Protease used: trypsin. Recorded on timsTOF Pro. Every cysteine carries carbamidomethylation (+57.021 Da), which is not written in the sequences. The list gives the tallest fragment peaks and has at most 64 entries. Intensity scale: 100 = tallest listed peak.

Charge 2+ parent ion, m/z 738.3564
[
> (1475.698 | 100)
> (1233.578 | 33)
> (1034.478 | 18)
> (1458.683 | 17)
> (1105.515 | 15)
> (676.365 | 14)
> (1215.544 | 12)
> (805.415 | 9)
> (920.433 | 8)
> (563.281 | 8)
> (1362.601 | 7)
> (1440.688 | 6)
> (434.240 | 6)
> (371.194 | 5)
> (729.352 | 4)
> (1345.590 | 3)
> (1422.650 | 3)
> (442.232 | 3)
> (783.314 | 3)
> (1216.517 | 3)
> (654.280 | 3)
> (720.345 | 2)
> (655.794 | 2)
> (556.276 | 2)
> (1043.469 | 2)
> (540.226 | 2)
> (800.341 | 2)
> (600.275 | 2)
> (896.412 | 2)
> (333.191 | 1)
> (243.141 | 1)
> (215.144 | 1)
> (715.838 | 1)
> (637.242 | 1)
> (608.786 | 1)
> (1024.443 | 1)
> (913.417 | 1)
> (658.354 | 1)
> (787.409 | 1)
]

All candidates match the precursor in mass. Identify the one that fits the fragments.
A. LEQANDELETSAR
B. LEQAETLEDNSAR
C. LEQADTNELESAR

The answer is A, LEQANDELETSAR. Ion types: b and y; matched: 15 for A, 7 for B and 7 for C.

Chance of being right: 99%
Peak assignments:
mz,ion
333.191,y_3
434.240,y_4
563.281,y_5
676.365,y_6
805.415,y_7
920.433,y_8
1034.478,y_9
1105.515,y_10
1233.578,y_11
1362.601,y_12
371.194,b_3
442.232,b_4
556.276,b_5
800.341,b_7
913.417,b_8
658.354,y_6-H2O
787.409,y_7-H2O
608.786,y_11-NH3 2+
1345.590,y_12-NH3
654.280,b_6-NH3
783.314,b_7-NH3
896.412,b_8-NH3
729.352,p-H2O 2+
1475.698,p